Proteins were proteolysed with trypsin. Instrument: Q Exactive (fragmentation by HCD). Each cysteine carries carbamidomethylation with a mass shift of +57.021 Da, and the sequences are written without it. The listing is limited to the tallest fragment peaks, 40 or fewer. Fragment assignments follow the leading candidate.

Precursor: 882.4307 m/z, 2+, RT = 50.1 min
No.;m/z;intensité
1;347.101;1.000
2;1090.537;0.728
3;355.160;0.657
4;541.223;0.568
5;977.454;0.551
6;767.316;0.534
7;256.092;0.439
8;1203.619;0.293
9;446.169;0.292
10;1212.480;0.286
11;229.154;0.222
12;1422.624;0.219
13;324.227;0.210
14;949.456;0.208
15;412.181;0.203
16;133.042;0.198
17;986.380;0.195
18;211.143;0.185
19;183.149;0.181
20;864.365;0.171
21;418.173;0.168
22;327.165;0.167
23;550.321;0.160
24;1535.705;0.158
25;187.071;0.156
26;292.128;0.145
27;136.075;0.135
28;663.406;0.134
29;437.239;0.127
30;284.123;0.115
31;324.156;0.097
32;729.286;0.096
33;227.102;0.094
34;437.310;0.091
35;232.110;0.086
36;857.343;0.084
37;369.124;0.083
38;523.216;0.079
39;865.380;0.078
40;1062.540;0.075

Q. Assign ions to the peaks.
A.
- 229.154: y2+ +IP
- 187.071: b2+ +GE
- 347.101: b3+ +C
- 446.169: b4+ +V
- 729.286: b7+ +PGE
- 857.343: b8+ +Q
- 986.380: b9+ +E
- 1212.480: b11+ +PE
- 1422.624: b13+ +PI
- 1535.705: b14+ +L
- 211.143: y2-H2O+
- 324.227: y3-H2O+
- 437.310: y4-H2O+
- 663.406: y6-H2O+
- 1203.619: y11-H2O+
- 418.173: a4+
- 284.123: internal-PGE
- 324.156: internal-PEP
- 355.160: internal-QEP
- 412.181: internal-PGEQ
- 437.239: internal-PEPI
- 541.223: internal-PGEQE
- 550.321: internal-PEPIL
- 133.042: imm C(cam)

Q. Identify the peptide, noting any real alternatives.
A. GECVPGEQEPEPILIP
Confidence: confident

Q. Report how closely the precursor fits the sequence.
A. The expected m/z is 882.4297, making the error +1.2 ppm.

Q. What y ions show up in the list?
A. y2.